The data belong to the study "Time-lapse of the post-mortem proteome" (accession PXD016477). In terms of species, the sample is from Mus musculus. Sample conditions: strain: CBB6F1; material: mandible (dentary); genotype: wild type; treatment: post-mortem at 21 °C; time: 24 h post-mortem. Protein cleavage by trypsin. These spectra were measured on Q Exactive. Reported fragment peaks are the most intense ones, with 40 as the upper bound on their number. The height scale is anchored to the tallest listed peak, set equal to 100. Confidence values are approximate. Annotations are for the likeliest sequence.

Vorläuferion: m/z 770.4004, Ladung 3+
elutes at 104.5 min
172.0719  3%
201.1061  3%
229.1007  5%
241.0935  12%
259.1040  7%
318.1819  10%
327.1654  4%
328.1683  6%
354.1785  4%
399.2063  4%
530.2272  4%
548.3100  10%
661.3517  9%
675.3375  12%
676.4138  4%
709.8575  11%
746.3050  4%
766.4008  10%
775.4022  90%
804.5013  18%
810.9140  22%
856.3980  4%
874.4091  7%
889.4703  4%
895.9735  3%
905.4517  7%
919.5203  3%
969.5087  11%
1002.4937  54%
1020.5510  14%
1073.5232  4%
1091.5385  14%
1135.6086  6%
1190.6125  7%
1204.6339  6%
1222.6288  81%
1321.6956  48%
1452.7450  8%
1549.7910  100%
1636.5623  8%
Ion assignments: b2 = 172.0719; internal-PM-CO = 201.1061; internal-PM = 229.1007; b3-H2O = 241.0935; b3 = 259.1040; internal-IFG = 318.1819; internal-PMV = 328.1683; b4-H2O = 354.1785; internal-APMV = 399.2063; internal-PMVSD = 530.2272; y5 = 548.3100; y12 2+ = 661.3517; y6 = 676.4138; y14-H2O 2+ = 766.4008; y14 2+ = 775.4022; y7 = 804.5013; y15 2+ = 810.9140; y17 2+ = 895.9735; y8 = 919.5203; y18 2+ = 969.5087; y10 = 1135.6086; y11-H2O = 1204.6339; y11 = 1222.6288; y12 = 1321.6956; y13 = 1452.7450; y14 = 1549.7910
Likeliest peptide: GNSIFGLAPMVSDTDKKPFTAI
Certainty: high
Formula: C104H165N25O32S
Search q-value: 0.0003
Measured neutral mass: 2308.179 Da
Residues whose order the peaks leave open: G1-N2, G6-L7, D13-T14, P18-I22